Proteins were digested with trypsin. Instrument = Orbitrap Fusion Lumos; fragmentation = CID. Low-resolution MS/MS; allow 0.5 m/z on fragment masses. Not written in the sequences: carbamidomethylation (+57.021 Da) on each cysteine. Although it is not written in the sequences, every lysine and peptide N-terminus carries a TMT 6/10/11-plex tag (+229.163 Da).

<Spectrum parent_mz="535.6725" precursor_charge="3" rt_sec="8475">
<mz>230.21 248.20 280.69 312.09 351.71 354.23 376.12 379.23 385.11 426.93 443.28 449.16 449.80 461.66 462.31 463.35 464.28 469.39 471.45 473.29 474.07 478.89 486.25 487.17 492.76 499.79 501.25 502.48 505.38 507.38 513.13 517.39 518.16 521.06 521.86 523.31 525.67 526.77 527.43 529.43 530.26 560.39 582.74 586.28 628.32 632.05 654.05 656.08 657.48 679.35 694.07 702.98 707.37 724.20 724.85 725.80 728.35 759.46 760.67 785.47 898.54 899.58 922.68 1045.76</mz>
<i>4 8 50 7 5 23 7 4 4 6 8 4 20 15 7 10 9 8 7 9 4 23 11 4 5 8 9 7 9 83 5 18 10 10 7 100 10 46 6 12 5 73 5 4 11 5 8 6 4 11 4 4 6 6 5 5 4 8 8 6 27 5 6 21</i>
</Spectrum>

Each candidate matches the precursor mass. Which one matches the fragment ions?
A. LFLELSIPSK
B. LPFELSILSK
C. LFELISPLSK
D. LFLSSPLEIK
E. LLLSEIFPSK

E

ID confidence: near certain
Peak assignments:
y3(2+) 280.69
y4(2+) 354.23
b6(2+) 449.80
y2 463.35
b7(2+) 523.31
y3 560.39
y9(2+) 632.05
y4 707.37
b5 785.47
b6 898.54
b6 iso1 899.58
b7 1045.76